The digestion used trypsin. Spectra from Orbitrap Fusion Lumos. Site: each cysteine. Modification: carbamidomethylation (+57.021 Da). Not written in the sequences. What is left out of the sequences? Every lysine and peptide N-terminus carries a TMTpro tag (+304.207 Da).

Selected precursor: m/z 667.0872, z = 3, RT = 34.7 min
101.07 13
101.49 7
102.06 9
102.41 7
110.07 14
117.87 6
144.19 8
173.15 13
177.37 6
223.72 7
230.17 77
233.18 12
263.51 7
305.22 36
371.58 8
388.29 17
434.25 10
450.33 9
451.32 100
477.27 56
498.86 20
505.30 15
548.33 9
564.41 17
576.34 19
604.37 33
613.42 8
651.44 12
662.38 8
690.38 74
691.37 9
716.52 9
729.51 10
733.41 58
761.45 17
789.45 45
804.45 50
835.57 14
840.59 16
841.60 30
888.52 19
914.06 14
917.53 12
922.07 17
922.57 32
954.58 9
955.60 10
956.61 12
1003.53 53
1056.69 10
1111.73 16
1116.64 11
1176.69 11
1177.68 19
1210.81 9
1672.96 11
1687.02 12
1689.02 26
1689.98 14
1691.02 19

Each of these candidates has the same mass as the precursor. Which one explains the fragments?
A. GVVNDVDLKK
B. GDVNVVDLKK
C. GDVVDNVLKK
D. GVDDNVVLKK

B. Matched b and y ion counts: 8 for A, 11 for B, 6 for C and 6 for D.

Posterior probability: 0.99
Ion assignments:
305.22  tag ion
451.32  y1
477.27  b2
498.86  y3²⁺
548.33  a3
576.34  b3
662.38  a4
690.38  b4
789.45  b5
888.52  b6
1003.53  b7
1111.73  y4
1116.64  b8
1210.81  y5